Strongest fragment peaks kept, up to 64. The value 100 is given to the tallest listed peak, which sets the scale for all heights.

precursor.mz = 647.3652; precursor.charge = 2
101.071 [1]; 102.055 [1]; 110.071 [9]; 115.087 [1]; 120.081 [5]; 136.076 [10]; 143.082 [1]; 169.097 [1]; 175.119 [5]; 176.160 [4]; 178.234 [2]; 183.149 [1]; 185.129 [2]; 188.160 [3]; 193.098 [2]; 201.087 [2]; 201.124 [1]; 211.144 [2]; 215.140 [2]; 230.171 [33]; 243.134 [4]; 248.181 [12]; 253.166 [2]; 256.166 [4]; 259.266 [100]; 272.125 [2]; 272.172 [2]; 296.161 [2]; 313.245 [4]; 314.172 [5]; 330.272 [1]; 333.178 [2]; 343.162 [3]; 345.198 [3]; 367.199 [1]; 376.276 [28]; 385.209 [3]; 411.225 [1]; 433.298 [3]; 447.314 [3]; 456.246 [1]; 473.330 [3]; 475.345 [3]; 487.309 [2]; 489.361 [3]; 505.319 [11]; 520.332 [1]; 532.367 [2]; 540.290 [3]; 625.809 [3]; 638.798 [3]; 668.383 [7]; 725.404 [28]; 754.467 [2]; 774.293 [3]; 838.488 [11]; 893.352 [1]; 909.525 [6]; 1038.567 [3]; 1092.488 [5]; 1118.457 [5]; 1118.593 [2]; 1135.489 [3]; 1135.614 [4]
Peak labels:
230.17  tag ion
725.40  y4
376.28  y1
505.32  y2
838.49  y5
136.08  imm Y
668.38  y3
909.53  y6
314.17  int(AIE)
256.17  b3
1038.57  y7
385.21  b4
487.31  y2-H2O
296.16  int(AIE-H2O)
456.25  b5
115.09  a2
143.08  b2
367.20  b4-H2O
102.06  imm E
Putative IDs:
1) AAIEALGYEK(tmt), 99%
Matched intensity: 41% | Backbone bonds with an ion: 8 of 9 | Protein match: Arginine--tRNA ligase (argS, P46906) | Protein positions: 352-361

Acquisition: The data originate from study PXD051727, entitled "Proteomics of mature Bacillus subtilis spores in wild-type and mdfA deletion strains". The material is from Bacillus subtilis PY79. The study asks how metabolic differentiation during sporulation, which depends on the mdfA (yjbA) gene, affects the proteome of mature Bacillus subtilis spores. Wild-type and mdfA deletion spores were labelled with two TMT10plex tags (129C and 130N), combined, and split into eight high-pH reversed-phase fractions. Conditions of this sample: strain: PY79; material: mature spores; extract: high pH reversed-phase peptide fraction; fraction: 2. The proteins were cleaved with trypsin. The data come from Orbitrap Fusion.